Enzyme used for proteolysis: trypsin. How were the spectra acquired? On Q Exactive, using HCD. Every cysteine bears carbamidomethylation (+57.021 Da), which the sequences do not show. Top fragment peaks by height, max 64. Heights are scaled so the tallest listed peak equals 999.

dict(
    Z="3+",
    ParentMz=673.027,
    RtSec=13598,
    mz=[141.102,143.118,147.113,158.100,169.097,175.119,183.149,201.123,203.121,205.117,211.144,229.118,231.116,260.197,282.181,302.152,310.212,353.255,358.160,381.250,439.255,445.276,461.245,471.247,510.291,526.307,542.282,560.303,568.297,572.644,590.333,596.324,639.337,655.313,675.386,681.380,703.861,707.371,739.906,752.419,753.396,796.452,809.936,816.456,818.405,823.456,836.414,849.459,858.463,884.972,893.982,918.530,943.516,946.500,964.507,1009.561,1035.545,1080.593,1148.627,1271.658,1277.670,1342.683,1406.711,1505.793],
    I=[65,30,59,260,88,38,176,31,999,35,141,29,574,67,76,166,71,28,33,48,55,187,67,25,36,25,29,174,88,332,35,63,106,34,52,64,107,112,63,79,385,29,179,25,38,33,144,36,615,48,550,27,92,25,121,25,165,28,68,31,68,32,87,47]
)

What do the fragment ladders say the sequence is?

The precursor ion at m/z 673.027 carries charge 3+, so its neutral mass is 2016.059 Da.

From the C-terminus, the y series, with water plus one proton (19.018) as its origin:
y1 147.113: +128.095 = K
y2 260.197: +113.084 = L/I
y4 445.276: +185.079 = a gap consistent with A + N, or G + Q
y5 560.303: +115.027 = D
y6 707.371: +147.068 = F
y7 836.414: +129.043 = E
y8 964.507: +128.093 = K
y9 1035.545: +71.038 = A
y10 1148.627: +113.082 = L/I
y11 1277.670: +129.043 = E
y12 1406.711: +129.041 = E
y13 1505.793: +99.082 = V
Mass difference, last y ion to MH+: 511.27 = residues not identified by this step

Here is the b series, read from the N-terminus and starting from a proton (1.007):
b2 231.116: +230.109 = a gap consistent with E + T, or M + V
b3 302.152: +71.036 = A

Given the precursor mass, the b ion at 302.152 and the y ion at 1505.793 break bonds that are 210.13 apart: a gap consistent with L/I + P

Sequence with mass gaps: [gap 230.109]A[gap 210.13]VEELAKEFD[gap 185.079]LK. Leu and Ile weigh the same, so both are written L.

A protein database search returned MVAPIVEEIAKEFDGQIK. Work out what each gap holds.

- MV: calculated 230.109, observed 230.109
- PI: calculated 210.137, observed 210.13
- GQ: calculated 185.080, observed 185.079
Calculated mass 2016.060 Da; observed 2016.059 Da.

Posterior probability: 0.99
Fragment matches:
  147.113 y1+
  260.197 y2+
  445.276 y4+
  560.303 y5+
  707.371 y6+
  836.414 y7+
  964.507 y8+
  1035.545 y9+
  1148.627 y10+
  1277.670 y11+
  639.337 y11++
  1406.711 y12+
  703.861 y12++
  1505.793 y13+
  753.396 y13++
  809.936 y14++
  858.463 y15++
  572.644 y15+++
  893.982 y16++
  596.324 y16+++
  943.516 y17++
  231.116 b2+
  302.152 b3+
  818.405 y7-H2O+
  946.500 y8-H2O+
  849.459 y15-H2O++
  884.972 y16-H2O++
  203.121 a2+
  141.102 int(AP-CO)
  169.097 int(AP)
  183.149 int(PI-CO)
  201.123 int(VE-CO)
  211.144 int(PI)
  229.118 int(VE)
  282.181 int(API)
  310.212 int(PIV)
  358.160 int(VEE)
  381.250 int(VAPI)
  439.255 int(PIVE)
  471.247 int(IVEE)
  568.297 int(PIVEE)
  681.380 int(PIVEEI)